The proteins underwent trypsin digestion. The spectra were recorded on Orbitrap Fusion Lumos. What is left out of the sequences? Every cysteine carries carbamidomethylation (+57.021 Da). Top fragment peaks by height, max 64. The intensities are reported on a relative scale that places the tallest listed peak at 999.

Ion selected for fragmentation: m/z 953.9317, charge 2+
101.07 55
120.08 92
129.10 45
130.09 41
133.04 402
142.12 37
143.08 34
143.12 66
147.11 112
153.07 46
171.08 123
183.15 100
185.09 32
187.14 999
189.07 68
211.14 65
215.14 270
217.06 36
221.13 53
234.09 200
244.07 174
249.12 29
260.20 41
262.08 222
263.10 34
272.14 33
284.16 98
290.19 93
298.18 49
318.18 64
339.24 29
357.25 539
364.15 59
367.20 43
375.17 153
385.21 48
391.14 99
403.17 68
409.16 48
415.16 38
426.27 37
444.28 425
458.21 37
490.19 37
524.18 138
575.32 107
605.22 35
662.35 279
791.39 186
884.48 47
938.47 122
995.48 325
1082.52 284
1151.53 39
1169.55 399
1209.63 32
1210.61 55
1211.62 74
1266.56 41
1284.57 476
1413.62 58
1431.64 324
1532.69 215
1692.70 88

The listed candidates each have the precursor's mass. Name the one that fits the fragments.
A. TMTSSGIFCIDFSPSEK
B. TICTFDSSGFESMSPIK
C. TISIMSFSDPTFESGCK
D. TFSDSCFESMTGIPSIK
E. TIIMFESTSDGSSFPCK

B fits best. Count of matched b and y ions: 1 for A, 17 for B, 3 for C, 5 for D and 3 for E.

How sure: 0.99
Fragment matches:
147.11: y1
260.20: y2
357.25: y3
444.28: y4
575.32: y5
662.35: y6
791.39: y7
938.47: y8
995.48: y9
1082.52: y10
1169.55: y11
1284.57: y12
1431.64: y13
1532.69: y14
1692.70: y15
215.14: b2
375.17: b3
129.10: y1-H2O
130.09: y1-NH3
339.24: y3-H2O
426.27: y4-H2O
1151.53: y11-H2O
1266.56: y12-H2O
1413.62: y13-H2O
458.21: b4-H2O
187.14: a2
183.15: PI-CO internal
185.09: SP internal
211.14: PI internal
221.13: TF-CO internal
234.09: CT-CO internal
244.07: CT-H2O internal
249.12: TF internal
262.08: CT internal
263.10: FD internal
298.18: SPI internal
364.15: TFD internal
391.14: CTF-H2O internal
409.16: CTF internal
524.18: CTFD internal
120.08: immonium F
133.04: immonium C(cam)